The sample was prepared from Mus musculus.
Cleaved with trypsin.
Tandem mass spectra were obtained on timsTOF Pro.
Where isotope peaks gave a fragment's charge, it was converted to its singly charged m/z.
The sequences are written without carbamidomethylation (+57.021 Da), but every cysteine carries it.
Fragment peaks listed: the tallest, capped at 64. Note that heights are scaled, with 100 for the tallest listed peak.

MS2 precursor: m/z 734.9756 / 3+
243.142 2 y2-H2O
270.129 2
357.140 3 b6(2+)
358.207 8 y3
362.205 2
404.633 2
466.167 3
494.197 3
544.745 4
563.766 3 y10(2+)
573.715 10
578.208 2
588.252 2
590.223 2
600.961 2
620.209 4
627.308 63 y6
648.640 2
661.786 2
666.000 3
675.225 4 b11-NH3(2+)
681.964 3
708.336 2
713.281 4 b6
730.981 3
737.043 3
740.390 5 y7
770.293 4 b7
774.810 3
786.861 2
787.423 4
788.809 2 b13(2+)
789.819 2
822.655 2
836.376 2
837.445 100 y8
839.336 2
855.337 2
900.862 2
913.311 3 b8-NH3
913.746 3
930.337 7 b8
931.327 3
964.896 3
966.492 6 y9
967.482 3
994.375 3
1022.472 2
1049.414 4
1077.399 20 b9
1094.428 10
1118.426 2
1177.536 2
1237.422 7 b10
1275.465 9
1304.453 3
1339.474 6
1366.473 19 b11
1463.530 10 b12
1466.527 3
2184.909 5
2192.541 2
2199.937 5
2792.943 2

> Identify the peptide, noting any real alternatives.
GFNHPCGCFCEPLPGDPNK, probability 99%

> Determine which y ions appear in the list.
y3, y6, y7, y8, y9 and y10.

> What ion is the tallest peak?
At m/z 837.445: y8, corresponding to the last 8 residues (PLPGDPNK), charge 1+.